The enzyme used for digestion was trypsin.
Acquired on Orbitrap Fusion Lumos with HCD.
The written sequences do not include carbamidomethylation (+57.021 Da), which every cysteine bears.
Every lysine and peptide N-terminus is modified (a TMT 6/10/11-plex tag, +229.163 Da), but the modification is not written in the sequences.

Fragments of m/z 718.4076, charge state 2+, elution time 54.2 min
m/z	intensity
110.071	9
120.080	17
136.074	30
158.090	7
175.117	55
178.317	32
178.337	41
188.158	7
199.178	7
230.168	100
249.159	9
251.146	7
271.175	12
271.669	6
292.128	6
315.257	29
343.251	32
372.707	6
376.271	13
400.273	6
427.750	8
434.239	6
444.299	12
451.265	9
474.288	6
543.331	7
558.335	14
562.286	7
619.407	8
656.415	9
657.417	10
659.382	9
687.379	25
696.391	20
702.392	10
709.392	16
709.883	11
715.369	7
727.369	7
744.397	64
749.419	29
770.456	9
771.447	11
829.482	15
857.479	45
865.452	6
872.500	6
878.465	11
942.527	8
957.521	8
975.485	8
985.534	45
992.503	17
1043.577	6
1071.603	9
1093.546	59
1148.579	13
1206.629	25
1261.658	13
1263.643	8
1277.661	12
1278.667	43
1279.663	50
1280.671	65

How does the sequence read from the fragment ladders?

The precursor ion at m/z 718.4076 carries charge 2+, so its neutral mass is 1434.801 Da.

y series (read from the C-terminus; start 19.018, water plus a proton):
y1 175.117: +156.099 = R
y3 451.265: +276.148 = perhaps L/I + Y (order unknown)
y 749.419: +298.154 = an unassigned stretch
y 878.465: +129.046 = E
y 992.503: +114.038 = N
y 1093.546: +101.043 = T
Delta mass, final y ion to intact peptide (MH+): 342.26 = L/I with the terminal +229.16

The b series is read from the N-terminus and starts from a proton (1.007):
b1 343.251: +342.244 = L/I with the terminal +229.16
b2 444.299: +101.048 = T
b3 558.335: +114.036 = N
b4 687.379: +129.044 = E
b5 744.397: +57.018 = G
b6 857.479: +113.082 = L/I
b7 985.534: +128.055 = Q
b8 1148.579: +163.045 = Y
b9 1261.658: +113.079 = L/I
Delta (MH+ - H2O - last b): 156.14 = R

The matched sequence, LTNEGIQYLR, has a theoretical mass of 1434.803 Da. The ladders do not distinguish L from I.

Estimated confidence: 99%
Peaks accounted for: Imm-Y = 136.074, y1-17 = 158.090, y1 = 175.117, cleaved tag = 230.168, y2-17 = 271.175, internal QY = 292.128, a1 = 315.257, b1 = 343.251, y3-17 = 434.239, b2 = 444.299, y3 = 451.265, b3 = 558.335, y4-17 = 562.286, a4 = 659.382, b4 = 687.379, prec-18(2+) = 709.392, prec-17(2+) = 709.883, b5-17 = 727.369, b5 = 744.397, y6 = 749.419, a6 = 829.482, b6 = 857.479, y7 = 878.465, y8-17 = 975.485, b7 = 985.534, y8 = 992.503, y9 = 1093.546, b8 = 1148.579, b9 = 1261.658